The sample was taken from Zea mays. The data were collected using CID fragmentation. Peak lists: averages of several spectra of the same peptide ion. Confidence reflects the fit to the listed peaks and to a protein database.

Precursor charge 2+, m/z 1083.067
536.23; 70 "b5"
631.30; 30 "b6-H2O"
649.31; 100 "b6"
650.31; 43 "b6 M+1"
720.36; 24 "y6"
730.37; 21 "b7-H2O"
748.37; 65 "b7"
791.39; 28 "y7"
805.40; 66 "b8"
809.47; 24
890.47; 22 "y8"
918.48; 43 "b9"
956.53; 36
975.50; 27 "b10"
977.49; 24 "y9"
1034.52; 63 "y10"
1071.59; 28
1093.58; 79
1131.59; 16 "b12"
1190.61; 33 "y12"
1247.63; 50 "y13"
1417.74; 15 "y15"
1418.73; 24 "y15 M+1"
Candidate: DYSVAIVGIGGVGSVAAEMLTR
Est. probability: 98%
Chemical formula: C94H157N25O31S
Order taken from the database: D1-A5, G11-V12, A17-R22